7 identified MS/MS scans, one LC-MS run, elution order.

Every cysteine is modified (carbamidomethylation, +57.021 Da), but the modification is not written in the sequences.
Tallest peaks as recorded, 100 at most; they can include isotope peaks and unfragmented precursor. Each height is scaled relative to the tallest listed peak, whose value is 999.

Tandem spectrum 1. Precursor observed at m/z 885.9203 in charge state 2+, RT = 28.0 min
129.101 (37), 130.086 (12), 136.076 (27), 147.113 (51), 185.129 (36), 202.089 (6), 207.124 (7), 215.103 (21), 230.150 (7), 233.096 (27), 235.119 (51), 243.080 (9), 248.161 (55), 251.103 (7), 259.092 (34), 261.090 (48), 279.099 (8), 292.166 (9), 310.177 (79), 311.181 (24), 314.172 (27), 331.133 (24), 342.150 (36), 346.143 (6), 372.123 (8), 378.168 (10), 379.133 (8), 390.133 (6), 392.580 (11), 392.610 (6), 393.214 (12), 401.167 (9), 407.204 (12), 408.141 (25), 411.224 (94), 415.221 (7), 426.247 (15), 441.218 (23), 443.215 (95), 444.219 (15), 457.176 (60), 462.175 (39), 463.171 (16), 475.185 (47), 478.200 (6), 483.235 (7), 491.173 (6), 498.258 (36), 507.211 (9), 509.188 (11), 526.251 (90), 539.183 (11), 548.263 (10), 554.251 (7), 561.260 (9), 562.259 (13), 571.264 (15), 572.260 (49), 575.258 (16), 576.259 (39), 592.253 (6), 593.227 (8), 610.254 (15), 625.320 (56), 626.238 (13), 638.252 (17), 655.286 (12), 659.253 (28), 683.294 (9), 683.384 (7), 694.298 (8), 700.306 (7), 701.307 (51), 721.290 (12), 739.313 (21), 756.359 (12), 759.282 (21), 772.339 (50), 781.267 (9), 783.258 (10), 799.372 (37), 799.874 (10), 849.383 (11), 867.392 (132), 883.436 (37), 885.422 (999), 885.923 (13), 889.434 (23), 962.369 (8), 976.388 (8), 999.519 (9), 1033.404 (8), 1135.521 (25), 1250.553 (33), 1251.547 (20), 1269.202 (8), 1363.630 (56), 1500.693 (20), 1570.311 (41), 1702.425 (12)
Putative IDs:
#1 TAPHIDCYETGVHAAK picked at isotope +1: fairly high
Calculated mass: 1768.8203 Da | Measured neutral mass: 1769.826 Da (M+1 peak) | Order not shown by the fragments: T1-A2, C7-E9, T10-V12, H13-A15
Fragment ions: 129.10 y1-H2O+, 130.09 y1-NH3+, 136.08 Y immonium, 147.11 y1+, 407.20 b4+, 426.25 y4+, 683.38 y7+, 799.37 y14++, 799.87 y14++ iso1, 885.42 precursor++, 885.92 precursor++ iso1, 1135.52 y10+, 1250.55 y11+, 1251.55 y11+ iso1, 1363.63 y12+, 1500.69 y13+

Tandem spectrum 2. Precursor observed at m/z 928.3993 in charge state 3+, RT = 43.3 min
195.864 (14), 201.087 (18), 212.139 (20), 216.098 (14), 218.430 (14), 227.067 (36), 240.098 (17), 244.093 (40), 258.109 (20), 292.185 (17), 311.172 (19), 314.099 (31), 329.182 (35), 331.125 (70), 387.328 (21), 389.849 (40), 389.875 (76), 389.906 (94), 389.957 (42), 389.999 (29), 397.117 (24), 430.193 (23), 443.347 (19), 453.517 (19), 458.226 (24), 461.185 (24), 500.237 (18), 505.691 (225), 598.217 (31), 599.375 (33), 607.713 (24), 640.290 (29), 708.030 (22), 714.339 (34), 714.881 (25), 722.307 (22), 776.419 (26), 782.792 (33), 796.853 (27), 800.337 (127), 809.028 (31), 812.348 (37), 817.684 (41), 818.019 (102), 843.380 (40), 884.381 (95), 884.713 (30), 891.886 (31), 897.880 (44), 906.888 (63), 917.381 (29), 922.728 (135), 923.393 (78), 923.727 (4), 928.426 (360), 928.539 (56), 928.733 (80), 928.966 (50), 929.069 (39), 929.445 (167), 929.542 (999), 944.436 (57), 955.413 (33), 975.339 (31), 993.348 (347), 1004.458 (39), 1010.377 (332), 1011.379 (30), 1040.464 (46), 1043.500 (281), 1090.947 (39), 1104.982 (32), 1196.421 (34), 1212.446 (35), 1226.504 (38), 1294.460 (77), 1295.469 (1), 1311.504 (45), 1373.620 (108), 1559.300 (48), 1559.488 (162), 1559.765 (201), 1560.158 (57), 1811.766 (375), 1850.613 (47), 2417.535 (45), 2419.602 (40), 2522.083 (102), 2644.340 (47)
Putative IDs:
#1 KAEEQQETVSQDVVSDPVAEENAEN + a calcium ion in place of two protons (+37.947 Da) (site open): fairly high
Measured neutral mass: 2782.176 Da
Fragment ions: 244.09 y2-H2O+, 311.17 b3-H2O+, 329.18 b3+, 331.13 int SQD, 430.19 int VSQD, 458.23 b4+, 640.29 int PVAEEN, 714.34 b6+, 843.38 b7+, 897.88 b16-NH3++, 922.73 precursor-NH3+++, 944.44 b8+, 955.41 y9-NH3+, 1004.46 b18++, 1043.50 b9+, 1212.45 y11+, 1294.46 y12-NH3+, 1295.47 y12-NH3+ iso1, 1311.50 y12+, 1373.62 b12+, 1811.77 b16+, 2522.08 b23+

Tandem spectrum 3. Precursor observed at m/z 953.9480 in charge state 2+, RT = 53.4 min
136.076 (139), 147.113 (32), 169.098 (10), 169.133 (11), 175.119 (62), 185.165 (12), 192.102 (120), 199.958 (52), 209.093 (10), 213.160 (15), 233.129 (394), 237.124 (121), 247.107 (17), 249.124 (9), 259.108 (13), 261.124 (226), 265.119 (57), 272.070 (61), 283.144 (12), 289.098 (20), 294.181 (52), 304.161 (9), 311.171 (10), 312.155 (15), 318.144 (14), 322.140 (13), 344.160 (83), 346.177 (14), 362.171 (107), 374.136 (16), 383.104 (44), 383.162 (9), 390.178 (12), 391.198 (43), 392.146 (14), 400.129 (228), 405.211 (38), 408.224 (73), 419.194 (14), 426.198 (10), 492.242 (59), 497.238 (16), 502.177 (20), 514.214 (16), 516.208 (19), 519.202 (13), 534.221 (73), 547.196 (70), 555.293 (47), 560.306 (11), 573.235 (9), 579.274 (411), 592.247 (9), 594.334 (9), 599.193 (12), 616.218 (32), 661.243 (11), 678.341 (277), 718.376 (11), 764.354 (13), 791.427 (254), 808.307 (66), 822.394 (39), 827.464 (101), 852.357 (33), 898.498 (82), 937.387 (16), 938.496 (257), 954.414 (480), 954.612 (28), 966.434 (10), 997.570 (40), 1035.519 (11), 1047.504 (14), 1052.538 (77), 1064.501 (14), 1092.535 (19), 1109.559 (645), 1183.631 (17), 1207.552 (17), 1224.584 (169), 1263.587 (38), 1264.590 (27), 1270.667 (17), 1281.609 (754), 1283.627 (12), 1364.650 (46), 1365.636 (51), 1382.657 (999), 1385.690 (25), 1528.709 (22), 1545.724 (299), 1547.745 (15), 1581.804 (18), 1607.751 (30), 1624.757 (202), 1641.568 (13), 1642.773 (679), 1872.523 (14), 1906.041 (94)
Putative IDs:
#1 YTPYTGDGNFLVSSTER: high
Calculated mass: 1905.8745 Da | Measured neutral mass: 1905.881 Da | Peptide ends: one end was not made by the enzyme | Order not shown by the fragments: Y1-T2
Fragment ions: 136.08 Y immonium, 175.12 y1+, 185.17 int LV-CO, 213.16 int LV, 233.13 int PY-CO, 237.12 a2+, 247.11 b2-H2O+, 261.12 int PY, 265.12 b2+, 304.16 y2+, 322.14 int YTG, 344.16 b3-H2O+, 362.17 b3+, 405.21 y3+, 419.19 int PYTG, 492.24 y4+, 534.22 int PYTGD, 579.27 y5+, 678.34 y6+, 764.35 y14-H2O++, 791.43 y7+, 938.50 y8+, 1035.52 y9-NH3+, 1052.54 y9+, 1092.54 y10-NH3+, 1109.56 y10+, 1207.55 y11-NH3+, 1224.58 y11+, 1263.59 y12-H2O+, 1264.59 y12-H2O+ iso1, 1281.61 y12+, 1364.65 y13-H2O+, 1365.64 y13-NH3+, 1382.66 y13+, 1545.72 y14+, 1624.76 y15-H2O+, 1642.77 y15+

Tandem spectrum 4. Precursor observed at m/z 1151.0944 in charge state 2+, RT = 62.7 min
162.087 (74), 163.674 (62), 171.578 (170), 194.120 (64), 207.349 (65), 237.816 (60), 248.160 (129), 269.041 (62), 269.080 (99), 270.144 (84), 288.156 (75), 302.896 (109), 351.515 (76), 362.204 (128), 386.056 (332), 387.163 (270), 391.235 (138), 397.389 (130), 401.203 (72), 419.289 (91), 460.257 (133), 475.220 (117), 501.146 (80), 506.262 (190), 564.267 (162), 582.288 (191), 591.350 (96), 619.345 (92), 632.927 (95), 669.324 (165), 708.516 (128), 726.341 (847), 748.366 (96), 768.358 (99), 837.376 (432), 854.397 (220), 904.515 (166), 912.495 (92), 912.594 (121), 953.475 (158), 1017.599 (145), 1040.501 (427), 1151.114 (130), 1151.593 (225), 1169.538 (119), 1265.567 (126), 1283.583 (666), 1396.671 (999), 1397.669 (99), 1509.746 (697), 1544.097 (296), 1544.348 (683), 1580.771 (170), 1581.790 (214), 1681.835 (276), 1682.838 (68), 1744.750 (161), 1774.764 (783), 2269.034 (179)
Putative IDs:
#1 KVYDLTALLNESVQGSGYNTK picked at isotope +1: high
Calculated mass: 2299.1696 Da | Measured neutral mass: 2300.174 Da (M+1 peak) | Order not shown by the fragments: K1-Y3, G17-Y18, T20-K21
Fragment ions: 248.16 y2+, 362.20 y3+, 391.24 b3+, 401.20 int DLTA, 506.26 b4+, 582.29 y5+, 591.35 a5+, 619.35 b5+, 669.32 y6+, 726.34 y7+, 837.38 y8-NH3+, 854.40 y8+, 904.52 b8+, 953.48 y9+, 1017.60 b9+, 1040.50 y10+, 1169.54 y11+, 1265.57 y12-H2O+, 1283.58 y12+, 1396.67 y13+, 1397.67 y13+ iso1, 1509.75 y14+, 1580.77 y15+, 1681.84 y16+, 1682.84 y16+ iso1

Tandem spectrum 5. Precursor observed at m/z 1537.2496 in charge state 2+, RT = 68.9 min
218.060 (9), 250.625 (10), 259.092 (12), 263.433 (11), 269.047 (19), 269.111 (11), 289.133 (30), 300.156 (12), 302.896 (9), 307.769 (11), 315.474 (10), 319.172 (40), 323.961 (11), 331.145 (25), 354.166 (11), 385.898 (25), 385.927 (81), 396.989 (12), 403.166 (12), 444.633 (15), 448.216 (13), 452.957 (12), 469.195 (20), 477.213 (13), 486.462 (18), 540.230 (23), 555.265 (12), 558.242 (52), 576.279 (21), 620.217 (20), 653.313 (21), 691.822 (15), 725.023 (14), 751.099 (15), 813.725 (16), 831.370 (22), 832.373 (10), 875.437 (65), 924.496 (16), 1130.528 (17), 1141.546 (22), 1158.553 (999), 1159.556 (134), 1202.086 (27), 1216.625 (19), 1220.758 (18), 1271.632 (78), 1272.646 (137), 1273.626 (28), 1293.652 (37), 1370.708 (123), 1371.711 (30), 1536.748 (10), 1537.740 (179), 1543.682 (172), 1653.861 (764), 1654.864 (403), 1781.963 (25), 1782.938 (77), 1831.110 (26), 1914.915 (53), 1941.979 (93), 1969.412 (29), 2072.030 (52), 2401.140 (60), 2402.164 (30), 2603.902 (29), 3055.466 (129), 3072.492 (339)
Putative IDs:
#1 EELDAIGCLECKPSVVIPGELWQESGR picked at isotope +2: high
Calculated mass: 3070.4740 Da | Measured neutral mass: 3072.485 Da (M+2 peak) | Order not shown by the fragments: L3-A5, G7-E10, P13-V15, P18-E20, L21-W22, S25-R27
Fragment ions: 218.06 int GC, 259.09 b2+, 289.13 int CK, 300.16 int LDA, 319.17 y3+, 331.15 int IGC, 354.17 b3-H2O+, 403.17 int CLE, 448.22 y4+, 469.20 b4-H2O+, 540.23 b5-H2O+, 558.24 b5+, 576.28 y5+, 653.31 b6-H2O+, 875.44 y7+, 1158.55 y10+, 1159.56 y10+ iso1, 1271.63 y11+, 1272.65 y11+ iso1, 1370.71 y12+, 1371.71 y12+ iso1, 1653.86 y15+, 1654.86 y15+ iso1, 1781.96 y16+, 1941.98 y17+, 2401.14 y21+

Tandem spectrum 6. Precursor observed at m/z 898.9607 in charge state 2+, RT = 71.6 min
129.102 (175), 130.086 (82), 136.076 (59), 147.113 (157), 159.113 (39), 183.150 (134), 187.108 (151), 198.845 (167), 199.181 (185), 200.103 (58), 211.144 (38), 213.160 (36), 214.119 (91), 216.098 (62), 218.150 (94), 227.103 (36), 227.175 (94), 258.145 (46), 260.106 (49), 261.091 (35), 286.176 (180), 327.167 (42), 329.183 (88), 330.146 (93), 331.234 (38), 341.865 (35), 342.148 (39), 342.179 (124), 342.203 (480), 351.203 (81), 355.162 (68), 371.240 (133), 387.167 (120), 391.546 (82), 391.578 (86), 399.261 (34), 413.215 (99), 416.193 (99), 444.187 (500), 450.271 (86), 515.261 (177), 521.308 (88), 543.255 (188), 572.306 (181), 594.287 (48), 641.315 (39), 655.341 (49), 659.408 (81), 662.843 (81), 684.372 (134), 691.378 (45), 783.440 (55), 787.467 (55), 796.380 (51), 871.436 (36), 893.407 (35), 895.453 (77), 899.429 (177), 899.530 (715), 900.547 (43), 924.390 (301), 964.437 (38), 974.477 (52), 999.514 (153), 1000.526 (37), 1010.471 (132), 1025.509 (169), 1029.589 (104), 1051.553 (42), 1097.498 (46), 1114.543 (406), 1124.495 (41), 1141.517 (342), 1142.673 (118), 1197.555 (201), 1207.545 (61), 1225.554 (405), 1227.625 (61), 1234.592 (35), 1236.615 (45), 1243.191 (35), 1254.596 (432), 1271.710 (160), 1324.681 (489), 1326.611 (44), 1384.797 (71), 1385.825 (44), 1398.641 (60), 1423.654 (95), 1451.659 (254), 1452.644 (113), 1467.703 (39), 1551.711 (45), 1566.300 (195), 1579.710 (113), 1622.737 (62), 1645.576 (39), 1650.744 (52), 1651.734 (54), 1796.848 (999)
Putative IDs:
#1 ILDMPLN(deam)SEVYAVGFK: high
Calculated mass: 1795.9066 Da | Measured neutral mass: 1795.907 Da | Order not shown by the fragments: S8-E9, G14-F15
Fragment ions: 129.10 y1-H2O+, 130.09 y1-NH3+, 136.08 Y immonium, 147.11 y1+, 199.18 a2+, 227.18 b2+, 342.20 b3+, 351.20 y3+, 450.27 y4+, 521.31 y5+, 641.32 int PLN(deam)SEV, 662.84 y12++, 684.37 y6+, 783.44 y7+, 895.45 y8-NH3+, 999.51 y9+, 1000.53 y9+ iso1, 1114.54 y10+, 1227.63 y11+, 1324.68 y12+

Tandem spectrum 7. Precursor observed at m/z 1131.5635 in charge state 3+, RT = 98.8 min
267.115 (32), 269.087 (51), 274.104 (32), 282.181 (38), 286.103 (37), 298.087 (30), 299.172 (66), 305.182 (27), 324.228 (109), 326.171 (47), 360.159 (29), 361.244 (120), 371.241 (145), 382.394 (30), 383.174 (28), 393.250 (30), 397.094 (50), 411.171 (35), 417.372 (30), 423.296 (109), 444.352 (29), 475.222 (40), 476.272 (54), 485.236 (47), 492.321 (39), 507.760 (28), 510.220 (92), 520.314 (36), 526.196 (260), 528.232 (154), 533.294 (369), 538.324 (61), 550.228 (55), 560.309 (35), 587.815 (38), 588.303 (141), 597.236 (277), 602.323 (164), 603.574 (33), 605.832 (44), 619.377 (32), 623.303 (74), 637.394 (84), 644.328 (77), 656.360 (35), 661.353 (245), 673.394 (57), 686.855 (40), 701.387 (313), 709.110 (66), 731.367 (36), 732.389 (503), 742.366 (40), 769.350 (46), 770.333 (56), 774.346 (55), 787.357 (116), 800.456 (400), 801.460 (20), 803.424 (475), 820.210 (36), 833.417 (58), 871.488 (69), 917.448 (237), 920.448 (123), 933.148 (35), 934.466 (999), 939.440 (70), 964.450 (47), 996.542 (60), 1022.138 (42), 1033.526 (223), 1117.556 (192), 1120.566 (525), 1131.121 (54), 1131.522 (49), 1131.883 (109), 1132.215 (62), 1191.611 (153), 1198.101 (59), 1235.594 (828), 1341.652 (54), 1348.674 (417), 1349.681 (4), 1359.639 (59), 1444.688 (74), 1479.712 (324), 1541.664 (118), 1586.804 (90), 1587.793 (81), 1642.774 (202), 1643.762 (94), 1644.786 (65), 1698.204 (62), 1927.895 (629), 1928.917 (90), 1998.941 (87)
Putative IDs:
#1 VDYPLIVAGTNDTNLFYM(ox)IDSVMAAQGDTLK picked at isotope +1: fairly high
Calculated mass: 3390.6363 Da | Measured neutral mass: 3391.669 Da (M+1 peak) | Order not shown by the fragments: V1-P4, G9-L15, F16-M18, T29-K31
Fragment ions: 274.10 int GDT, 324.23 int PLI, 360.16 b3-H2O+, 361.24 y3+, 423.30 int PLIV, 475.22 b4+, 476.27 y4+, 533.29 y5+, 560.31 a5+, 588.30 b5+, 644.33 y6-NH3+, 661.35 y6+, 673.39 a6+, 701.39 b6+, 732.39 y7+, 800.46 b7+, 801.46 b7+ iso1, 803.42 y8+, 871.49 b8+, 917.45 y9-NH3+, 934.47 y9+, 1033.53 y10+, 1120.57 y11+, 1235.59 y12+, 1348.67 y13+, 1349.68 y13+ iso1, 1586.80 b15+

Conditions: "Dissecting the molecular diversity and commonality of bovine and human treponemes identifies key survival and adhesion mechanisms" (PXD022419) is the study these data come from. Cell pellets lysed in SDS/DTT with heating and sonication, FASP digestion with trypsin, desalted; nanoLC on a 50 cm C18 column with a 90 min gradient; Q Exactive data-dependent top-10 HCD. Recorded for this sample: organism: Treponema phagedenis; material: cell pellet. The protease here was trypsin. Acquisition instrument: Q Exactive.